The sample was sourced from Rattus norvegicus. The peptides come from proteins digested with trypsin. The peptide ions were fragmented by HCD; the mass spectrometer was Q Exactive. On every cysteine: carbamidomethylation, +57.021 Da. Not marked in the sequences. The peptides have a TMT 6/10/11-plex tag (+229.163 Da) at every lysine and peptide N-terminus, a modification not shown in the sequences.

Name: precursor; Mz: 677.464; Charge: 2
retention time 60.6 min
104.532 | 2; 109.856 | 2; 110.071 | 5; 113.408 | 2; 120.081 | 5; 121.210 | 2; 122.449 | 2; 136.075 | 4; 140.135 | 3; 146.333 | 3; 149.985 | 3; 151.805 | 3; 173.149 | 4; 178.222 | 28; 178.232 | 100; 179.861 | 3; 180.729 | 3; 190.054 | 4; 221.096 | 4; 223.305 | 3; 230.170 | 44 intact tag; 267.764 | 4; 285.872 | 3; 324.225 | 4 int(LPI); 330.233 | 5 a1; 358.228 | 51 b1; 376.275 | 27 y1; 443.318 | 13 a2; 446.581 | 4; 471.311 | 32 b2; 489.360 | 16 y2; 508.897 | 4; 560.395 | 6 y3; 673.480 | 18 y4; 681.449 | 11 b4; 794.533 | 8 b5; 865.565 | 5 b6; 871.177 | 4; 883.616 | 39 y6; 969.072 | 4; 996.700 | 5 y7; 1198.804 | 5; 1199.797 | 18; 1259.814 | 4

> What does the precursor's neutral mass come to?
With 1.00728 as the proton mass, (m/z − 1.00728) × 2 = 1352.913 Da.

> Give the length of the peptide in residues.
It has 8 residues.

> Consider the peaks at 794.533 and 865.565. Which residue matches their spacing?
Observed difference: 71.032. Matching residue: alanine (A). Residue mass: 71.037.

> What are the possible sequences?
QLPILALK
Match confidence: 0.99

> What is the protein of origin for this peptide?
Tudor domain-containing protein 6 (Tdrd6, D3ZXQ5), residues 598 to 605.

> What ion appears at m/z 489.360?
The peak at m/z 489.360 belongs to y2, i.e. the last 2 residues (LK), charge 1+.

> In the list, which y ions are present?
y1, y2, y3, y4, y6 and y7.

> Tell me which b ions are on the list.
b1, b2, b4, b5 and b6.